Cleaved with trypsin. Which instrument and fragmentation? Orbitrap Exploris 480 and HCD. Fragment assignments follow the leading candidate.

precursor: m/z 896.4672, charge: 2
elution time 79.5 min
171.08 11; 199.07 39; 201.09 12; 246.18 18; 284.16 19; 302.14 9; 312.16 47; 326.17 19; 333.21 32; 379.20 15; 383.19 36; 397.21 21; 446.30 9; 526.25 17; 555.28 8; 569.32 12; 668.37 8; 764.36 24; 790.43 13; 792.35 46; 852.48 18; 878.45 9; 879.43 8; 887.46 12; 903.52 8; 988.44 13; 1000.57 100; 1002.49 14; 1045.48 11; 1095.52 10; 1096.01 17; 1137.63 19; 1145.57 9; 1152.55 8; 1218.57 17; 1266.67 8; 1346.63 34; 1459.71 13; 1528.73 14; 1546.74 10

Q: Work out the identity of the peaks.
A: 246.18 [y2], 333.21 [y3], 446.30 [y4], 790.43 [y7], 903.52 [y8], 1000.57 [y9], 1137.63 [y10], 569.32 [y10++], 1266.67 [y11], 326.17 [b3], 397.21 [b4], 526.25 [b5], 792.35 [b7], 1002.49 [b9], 1218.57 [b11], 1346.63 [b12], 1459.71 [b13], 1546.74 [b14], 379.20 [b4-H2O], 1528.73 [b14-H2O], 764.36 [a7], 887.46 [prec-H2O++], 201.09 [int(AE)], 302.14 [int(TAE)], 555.28 [int(PLSEQ)], 668.37 [int(PLSEQI)]

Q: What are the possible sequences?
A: (pyro)-QLTAEEHPLSEQISVK, 90%

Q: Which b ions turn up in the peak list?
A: b3, b4, b5, b7, b9, b11, b12, b13 and b14.

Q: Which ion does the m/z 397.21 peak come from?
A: m/z 397.21 is due to b4, that is, the first 4 residues (QLTA), charge 1+.